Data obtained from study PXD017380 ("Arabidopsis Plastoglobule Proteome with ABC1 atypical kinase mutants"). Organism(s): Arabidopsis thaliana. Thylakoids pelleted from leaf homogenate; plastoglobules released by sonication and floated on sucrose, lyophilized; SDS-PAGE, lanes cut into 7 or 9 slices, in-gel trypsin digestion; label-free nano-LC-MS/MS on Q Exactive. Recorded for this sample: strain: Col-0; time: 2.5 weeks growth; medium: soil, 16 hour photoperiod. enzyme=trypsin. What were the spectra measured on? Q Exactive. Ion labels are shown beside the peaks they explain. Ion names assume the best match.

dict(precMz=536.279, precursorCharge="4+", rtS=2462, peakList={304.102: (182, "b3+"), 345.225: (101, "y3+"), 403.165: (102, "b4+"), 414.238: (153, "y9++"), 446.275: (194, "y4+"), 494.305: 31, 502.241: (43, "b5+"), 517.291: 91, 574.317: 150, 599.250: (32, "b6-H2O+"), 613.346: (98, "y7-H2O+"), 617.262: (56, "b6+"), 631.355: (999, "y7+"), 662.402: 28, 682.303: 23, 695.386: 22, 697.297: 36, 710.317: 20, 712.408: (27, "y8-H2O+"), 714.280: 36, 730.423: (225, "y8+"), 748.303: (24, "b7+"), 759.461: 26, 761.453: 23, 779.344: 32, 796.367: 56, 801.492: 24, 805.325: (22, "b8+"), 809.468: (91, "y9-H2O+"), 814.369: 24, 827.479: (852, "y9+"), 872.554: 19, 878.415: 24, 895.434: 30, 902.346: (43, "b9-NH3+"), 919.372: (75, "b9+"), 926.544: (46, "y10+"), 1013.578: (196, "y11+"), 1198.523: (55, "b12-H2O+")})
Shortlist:
#1 GMDVVDMGNPLSVPVGGATLGR	90%
PTMs: none
Matched intensity: 84%
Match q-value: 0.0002
From protein: ATP synthase subunit beta, chloroplastic (atpB, P19366)
Location: 88-109
Residues whose order the peaks leave open: G1-D3, P10-L11, G16-A18, L20-R22